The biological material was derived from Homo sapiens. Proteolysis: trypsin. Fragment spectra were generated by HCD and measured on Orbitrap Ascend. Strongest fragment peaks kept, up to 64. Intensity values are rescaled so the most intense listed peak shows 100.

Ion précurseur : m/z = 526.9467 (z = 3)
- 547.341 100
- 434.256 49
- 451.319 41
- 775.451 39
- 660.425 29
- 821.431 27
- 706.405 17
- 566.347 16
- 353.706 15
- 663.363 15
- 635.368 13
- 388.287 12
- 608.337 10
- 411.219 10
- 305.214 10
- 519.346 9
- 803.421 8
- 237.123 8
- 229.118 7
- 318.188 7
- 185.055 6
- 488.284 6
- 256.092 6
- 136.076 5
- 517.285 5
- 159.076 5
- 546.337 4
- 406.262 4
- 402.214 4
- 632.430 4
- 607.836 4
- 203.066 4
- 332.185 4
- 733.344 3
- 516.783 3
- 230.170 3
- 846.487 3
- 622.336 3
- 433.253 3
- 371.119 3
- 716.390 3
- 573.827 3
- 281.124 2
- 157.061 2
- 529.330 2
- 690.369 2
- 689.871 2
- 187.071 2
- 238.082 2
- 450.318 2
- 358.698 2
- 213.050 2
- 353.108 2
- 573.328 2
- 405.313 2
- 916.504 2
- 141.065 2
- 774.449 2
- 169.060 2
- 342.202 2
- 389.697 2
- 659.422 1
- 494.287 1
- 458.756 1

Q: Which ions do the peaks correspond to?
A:
- int(DA-CO), 159.076
- int(DA), 187.071
- int(ID), 229.118
- whole tag, 305.214
- y3-H3PO4(2+), 318.188
- int(IID), 342.202
- y4-H3PO4(2+), 353.706
- a1, 406.262
- y5-H3PO4(2+), 411.219
- b1, 434.256
- y1, 451.319
- precursor-H3PO4(3+), 494.287
- a2, 519.346
- b2-H2O, 529.330
- b2, 547.341
- y2, 566.347
- a3, 632.430
- y3-H3PO4, 635.368
- b3, 660.425
- y4-H3PO4, 706.405
- y3, 733.344
- b4, 775.451
- y5-H3PO4, 821.431
- b5, 846.487

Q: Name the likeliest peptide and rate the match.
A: (+304.21)-EIIDAS(+79.97)DK(+304.21)
Estimated probability: 99%